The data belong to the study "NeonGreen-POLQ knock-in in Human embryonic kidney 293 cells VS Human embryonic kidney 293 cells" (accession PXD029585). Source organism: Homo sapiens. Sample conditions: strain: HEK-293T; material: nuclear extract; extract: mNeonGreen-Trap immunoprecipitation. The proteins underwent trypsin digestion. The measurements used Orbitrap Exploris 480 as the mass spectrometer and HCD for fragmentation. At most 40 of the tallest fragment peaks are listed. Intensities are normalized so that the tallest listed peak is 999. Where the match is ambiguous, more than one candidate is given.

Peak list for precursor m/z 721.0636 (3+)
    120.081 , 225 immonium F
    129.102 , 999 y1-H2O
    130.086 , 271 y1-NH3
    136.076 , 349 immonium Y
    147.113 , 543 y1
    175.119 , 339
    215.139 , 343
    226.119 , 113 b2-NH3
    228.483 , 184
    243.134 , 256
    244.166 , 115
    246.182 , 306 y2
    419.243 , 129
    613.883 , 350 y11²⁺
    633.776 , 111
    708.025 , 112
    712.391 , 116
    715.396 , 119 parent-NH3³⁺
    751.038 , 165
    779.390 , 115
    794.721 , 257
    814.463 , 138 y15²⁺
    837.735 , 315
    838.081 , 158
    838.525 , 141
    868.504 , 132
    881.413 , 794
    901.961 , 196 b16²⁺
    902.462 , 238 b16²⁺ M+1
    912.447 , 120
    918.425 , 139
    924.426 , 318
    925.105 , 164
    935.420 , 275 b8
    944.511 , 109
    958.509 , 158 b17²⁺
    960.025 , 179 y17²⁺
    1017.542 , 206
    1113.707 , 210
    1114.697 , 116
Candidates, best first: {"KNYQSQADIPIRSPFGIVK": 0.90}
Formula: C98H157N27O28; Share of listed intensity explained: 46%; Bond coverage: 6 of 18; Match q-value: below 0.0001; Organism: Homo sapiens; Stretches of unproven order: K1-N2, Y3-Q4, S5-D8, I9-G16